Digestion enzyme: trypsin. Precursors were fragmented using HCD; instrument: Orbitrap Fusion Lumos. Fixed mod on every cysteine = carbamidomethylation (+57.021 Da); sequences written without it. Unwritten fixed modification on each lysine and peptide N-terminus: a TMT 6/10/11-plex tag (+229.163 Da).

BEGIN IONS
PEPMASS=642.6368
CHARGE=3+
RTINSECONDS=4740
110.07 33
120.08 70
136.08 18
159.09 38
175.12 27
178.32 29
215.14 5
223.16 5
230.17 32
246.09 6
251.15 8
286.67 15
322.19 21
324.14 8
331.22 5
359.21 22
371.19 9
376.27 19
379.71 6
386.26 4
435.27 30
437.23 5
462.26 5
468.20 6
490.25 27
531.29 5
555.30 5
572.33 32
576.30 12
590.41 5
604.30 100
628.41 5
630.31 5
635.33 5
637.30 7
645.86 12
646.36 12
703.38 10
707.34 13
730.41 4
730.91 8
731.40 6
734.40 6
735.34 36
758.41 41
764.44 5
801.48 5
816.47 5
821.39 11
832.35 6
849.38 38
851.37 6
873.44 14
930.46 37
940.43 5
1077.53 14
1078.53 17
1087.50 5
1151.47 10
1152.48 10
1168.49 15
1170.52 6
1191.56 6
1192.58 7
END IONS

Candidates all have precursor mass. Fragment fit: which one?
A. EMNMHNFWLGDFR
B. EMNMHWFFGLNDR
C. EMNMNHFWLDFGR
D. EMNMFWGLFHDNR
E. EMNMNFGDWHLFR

E (EMNMNFGDWHLFR). Match counts for b and y ions: 7 for A, 6 for B, 8 for C, 6 for D and 17 for E.

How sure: 99%
Explained peaks:
110.07,imm(H)
120.08,imm(F)
159.09,imm(W)
175.12,y1
223.16,HL-CO internal
230.17,tag ion
246.09,MN internal
251.15,HL internal
286.67,y4^2+
322.19,y2
324.14,WH internal
331.22,a1
359.21,b1
371.19,y5-NH3^2+
379.71,y5^2+
435.27,y3
437.23,WHL internal
462.26,a2
490.25,b2
555.30,y4-NH3
572.33,y4
576.30,a3
604.30,b3
707.34,a4
735.34,b4
758.41,y5
821.39,a5
832.35,b5-NH3
849.38,b5
873.44,y6
930.46,y7
1077.53,y8
1078.53,y8 13C
1151.47,b8-NH3
1152.48,b8-NH3 13C
1168.49,b8
1191.56,y9